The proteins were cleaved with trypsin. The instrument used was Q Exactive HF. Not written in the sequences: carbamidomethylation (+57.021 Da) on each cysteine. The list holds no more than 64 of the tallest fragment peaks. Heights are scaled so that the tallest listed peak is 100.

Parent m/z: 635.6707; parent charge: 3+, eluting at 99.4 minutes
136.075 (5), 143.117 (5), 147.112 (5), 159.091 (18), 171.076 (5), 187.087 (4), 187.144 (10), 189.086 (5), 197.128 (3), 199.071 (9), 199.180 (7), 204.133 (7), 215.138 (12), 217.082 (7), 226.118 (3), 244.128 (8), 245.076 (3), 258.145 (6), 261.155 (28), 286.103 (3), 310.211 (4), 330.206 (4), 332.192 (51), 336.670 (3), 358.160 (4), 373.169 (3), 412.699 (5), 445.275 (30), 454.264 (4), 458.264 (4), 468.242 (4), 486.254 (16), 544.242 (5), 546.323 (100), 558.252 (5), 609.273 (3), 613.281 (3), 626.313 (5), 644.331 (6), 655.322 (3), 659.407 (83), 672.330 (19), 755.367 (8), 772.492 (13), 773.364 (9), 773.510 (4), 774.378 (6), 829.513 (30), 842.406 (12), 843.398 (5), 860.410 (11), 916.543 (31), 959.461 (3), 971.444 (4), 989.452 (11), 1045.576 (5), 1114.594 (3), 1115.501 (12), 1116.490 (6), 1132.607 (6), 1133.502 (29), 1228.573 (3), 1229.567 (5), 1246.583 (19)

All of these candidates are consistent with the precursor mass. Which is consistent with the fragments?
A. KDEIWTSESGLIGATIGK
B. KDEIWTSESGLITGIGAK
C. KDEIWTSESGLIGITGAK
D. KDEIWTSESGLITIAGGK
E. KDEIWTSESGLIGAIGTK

D. Tally of matched b and y ions: 20 for A, 20 for B, 19 for C, 23 for D and 19 for E.

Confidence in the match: confident, 99%
Peak annotations: 147.112: y1, 159.091: immonium W, 171.076: int(TS-H2O), 187.087: b3 2+, 187.144: int(IT-CO), 189.086: int(TS), 197.128: int(IT-H2O), 199.071: int(SE-H2O), 204.133: y2, 215.138: int(IT), 217.082: int(SE), 226.118: b2-H2O, 244.128: b2, 245.076: int(DE), 258.145: int(SGL), 261.155: y3, 330.206: y7 2+, 332.192: y4, 336.670: b5 2+, 358.160: int(DEI), 373.169: b3, 445.275: y5, 468.242: b4-H2O, 486.254: b4, 544.242: int(DEIW), 546.323: y6, 558.252: b10-H2O 2+, 659.407: y7, 672.330: b5, 755.367: b6-H2O, 772.492: y8, 829.513: y9, 842.406: b7-H2O, 860.410: b7, 916.543: y10, 971.444: b8-H2O, 989.452: b8, 1045.576: y11, 1115.501: b10-H2O, 1132.607: y12, 1133.502: b10, 1228.573: b11-H2O, 1229.567: b11-NH3, 1246.583: b11